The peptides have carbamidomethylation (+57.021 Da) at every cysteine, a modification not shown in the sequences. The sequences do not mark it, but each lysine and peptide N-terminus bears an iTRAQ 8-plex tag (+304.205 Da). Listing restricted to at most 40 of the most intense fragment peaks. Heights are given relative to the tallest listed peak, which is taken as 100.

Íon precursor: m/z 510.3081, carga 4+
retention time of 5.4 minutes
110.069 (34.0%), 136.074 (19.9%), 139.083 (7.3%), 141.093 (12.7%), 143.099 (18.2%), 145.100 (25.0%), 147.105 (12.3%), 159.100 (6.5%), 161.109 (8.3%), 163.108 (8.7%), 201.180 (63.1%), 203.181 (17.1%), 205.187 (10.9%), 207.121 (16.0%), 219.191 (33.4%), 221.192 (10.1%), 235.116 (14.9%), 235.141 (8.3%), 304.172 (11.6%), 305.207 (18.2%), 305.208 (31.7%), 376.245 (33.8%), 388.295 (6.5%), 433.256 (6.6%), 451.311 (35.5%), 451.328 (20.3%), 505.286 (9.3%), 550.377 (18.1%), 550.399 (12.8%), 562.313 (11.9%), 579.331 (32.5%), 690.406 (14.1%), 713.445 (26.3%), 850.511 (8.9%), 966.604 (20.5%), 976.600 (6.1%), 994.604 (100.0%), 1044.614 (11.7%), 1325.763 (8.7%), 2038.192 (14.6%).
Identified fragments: imm. H at 110.07, imm. Y at 136.07, int PH-CO at 207.12, int PH at 235.12, whole tag at 305.21, b1 at 376.25, y1 at 451.31, b2 at 505.29, y2 at 550.38, b3 at 562.31, y3 at 713.45, y4 at 850.51, a4 at 966.60, b4-H2O at 976.60, b4 at 994.60, y6 at 1044.61, b7 at 1325.76, precursor at 2038.19
Peptide: AEGKPPHYVK (99%)
Molecular formula: C73[13C]21H152N23[15N]3O23; Monoisotopic mass: 2037.2139 Da; Matched intensity: 54%; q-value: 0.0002

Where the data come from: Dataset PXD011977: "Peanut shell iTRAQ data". The sample was prepared from Arachis hypogaea. The sample: run type: fraction series; material: shell; extract: high-pH reversed-phase peptide fraction; itraq channels: mixed treatment conditions. Digestion protease: trypsin. The measurements were made on TripleTOF 5600.